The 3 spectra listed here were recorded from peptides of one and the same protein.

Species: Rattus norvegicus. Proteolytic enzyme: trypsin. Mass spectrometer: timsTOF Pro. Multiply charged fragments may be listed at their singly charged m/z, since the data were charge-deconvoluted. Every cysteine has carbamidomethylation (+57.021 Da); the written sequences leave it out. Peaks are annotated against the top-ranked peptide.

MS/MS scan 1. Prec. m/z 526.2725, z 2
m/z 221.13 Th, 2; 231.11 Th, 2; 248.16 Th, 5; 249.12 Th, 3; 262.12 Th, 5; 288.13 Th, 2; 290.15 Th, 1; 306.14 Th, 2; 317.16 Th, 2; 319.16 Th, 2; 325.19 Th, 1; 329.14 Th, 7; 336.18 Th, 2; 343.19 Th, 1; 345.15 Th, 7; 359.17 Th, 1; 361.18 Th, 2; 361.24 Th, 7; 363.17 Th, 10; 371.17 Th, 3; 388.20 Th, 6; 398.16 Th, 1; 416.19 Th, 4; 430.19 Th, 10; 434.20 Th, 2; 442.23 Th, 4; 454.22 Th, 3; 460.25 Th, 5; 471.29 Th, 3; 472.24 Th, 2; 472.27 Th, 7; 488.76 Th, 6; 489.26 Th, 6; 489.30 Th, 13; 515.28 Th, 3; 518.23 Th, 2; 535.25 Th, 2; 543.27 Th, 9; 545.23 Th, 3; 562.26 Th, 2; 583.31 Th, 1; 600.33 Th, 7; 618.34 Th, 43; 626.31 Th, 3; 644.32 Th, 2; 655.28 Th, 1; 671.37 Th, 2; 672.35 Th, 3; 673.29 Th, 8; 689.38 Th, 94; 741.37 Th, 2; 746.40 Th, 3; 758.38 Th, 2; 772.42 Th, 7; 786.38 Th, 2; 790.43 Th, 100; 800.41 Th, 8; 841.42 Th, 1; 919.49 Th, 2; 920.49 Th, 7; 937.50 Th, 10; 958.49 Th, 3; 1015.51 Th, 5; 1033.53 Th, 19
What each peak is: 221.13 int FT-CO; 231.11 int FT-H2O; 248.16 y2+; 249.12 int FT; 262.12 b3+; 306.14 int GFT; 329.14 int AEQ; 345.15 b4-H2O+; 361.24 y3+; 363.17 b4+; 416.19 b5-H2O+; 430.19 int TAEQ; 434.20 b5+; 442.23 int AEQI; 460.25 y8-H2O++; 471.29 y4-H2O+; 472.24 int EQIT; 472.27 y4-NH3+; 488.76 y9-H2O++; 489.26 y9-H2O++ M+1; 489.30 y4+; 545.23 b6-H2O+; 600.33 y5-H2O+; 618.34 y5+; 671.37 y6-H2O+; 672.35 y6-NH3+; 673.29 b7-H2O+; 689.38 y6+; 772.42 y7-H2O+; 786.38 b8-H2O+; 790.43 y7+; 919.49 y8-H2O+; 937.50 y8+
Proposed peptide: GGFTAEQITK (0.99)

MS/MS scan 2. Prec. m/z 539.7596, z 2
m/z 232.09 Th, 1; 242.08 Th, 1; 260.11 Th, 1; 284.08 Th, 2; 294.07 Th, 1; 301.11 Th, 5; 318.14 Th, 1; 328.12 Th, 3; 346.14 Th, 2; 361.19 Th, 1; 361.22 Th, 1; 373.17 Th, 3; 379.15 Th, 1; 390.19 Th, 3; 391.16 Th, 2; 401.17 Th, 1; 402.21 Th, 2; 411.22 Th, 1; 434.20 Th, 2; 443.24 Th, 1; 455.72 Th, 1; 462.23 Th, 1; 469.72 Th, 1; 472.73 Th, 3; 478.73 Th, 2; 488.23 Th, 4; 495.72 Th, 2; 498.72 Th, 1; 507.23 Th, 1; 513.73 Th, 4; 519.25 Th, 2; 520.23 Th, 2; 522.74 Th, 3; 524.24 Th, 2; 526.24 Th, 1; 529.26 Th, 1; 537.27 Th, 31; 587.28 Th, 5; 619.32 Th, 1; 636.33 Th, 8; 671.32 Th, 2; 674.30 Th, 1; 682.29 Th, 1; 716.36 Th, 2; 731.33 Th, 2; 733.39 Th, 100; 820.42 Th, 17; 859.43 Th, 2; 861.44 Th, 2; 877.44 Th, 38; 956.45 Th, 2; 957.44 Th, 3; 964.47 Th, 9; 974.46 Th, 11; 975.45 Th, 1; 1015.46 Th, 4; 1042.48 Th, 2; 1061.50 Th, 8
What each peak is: 242.08 b3-NH3+; 328.12 b4-H2O+; 346.14 b4+; 361.19 int VFN; 373.17 y3-NH3+; 390.19 y3+; 391.16 int FNE; 519.25 y4-H2O+; 520.23 y4-NH3+; 524.24 b6-H2O+; 537.27 y4+; 587.28 int PVFNE; 636.33 y5+; 671.32 b7-H2O+; 716.36 y6-NH3+; 733.39 y6+; 820.42 y7+; 859.43 y8-H2O+; 877.44 y8+; 964.47 y9+
Proposed peptide: NSGSPVFNEK (0.99)

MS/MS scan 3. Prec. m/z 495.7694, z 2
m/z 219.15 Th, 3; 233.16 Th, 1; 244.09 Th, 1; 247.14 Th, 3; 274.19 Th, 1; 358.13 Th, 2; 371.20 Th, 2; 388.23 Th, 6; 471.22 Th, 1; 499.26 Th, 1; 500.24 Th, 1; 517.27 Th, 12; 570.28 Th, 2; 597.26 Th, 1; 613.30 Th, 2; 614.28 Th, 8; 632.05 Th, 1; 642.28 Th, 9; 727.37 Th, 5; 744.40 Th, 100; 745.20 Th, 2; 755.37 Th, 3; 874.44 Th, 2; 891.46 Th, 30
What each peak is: 219.15 a2+; 244.09 int NE; 247.14 b2+; 274.19 y2+; 358.13 int NEN; 371.20 y3-NH3+; 388.23 y3+; 471.22 int INEN; 499.26 y4-H2O+; 500.24 y4-NH3+; 517.27 y4+; 613.30 y5-H2O+; 614.28 y5-NH3+; 727.37 y6-NH3+; 744.40 y6+; 874.44 y7-NH3+; 891.46 y7+
Proposed peptide: VFINENVR (0.99)

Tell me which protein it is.
Glutamyl endopeptidase (sspA, P0C1U8, Staphylococcus aureus).

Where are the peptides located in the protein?
GGFTAEQITK (146-155), NSGSPVFNEK (236-245), VFINENVR (264-271).

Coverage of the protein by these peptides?
28 of 336 residues covered (8%).